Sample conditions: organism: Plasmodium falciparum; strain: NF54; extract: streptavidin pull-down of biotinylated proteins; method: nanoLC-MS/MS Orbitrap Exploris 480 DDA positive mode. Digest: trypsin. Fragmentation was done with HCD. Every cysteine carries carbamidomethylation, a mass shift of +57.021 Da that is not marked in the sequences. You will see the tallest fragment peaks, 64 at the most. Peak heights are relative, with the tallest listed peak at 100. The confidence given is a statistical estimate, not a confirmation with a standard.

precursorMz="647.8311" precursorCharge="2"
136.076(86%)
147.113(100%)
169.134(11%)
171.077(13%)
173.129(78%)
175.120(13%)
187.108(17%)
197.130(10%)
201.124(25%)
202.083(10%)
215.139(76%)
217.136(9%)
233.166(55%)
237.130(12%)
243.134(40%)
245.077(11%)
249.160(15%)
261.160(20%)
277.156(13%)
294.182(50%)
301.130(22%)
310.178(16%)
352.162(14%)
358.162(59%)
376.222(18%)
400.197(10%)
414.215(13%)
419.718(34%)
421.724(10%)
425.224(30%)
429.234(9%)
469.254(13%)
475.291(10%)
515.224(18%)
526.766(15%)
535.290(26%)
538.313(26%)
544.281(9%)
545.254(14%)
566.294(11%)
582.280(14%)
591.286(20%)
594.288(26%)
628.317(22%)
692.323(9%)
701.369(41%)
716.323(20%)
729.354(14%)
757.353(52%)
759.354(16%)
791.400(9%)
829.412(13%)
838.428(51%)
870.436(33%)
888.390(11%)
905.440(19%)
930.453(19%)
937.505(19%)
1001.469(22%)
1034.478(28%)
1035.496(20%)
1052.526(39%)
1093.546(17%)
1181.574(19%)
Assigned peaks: 147.113 (y1), 294.182 (y2), 425.224 (y3), 701.369 (y5), 838.428 (y6), 419.718 (y6^2+), 937.505 (y7), 469.254 (y7^2+), 1052.526 (y8), 526.766 (y8^2+), 1181.574 (y9), 591.286 (y9^2+), 243.134 (b2), 358.162 (b3), 594.288 (b5), 757.353 (b6), 870.436 (b7), 1001.469 (b8), 277.156 (y2-17), 1035.496 (y8-17), 582.280 (y9-18^2+), 215.139 (a2), 566.294 (a5), 729.354 (a6), 245.077 (int ED), 301.130 (int HY), 352.162 (int DVH), 400.197 (int VHY), 414.215 (int HYI), 515.224 (int DVHY), 545.254 (int HYIM), 136.076 (immonium Y)
Assignment: LEDVHYIMFK
Assignment confidence: 99%
Mods: none
Mass error: +3.8 ppm
Share of listed intensity explained: 63%
Neutral mass: 1293.648 Da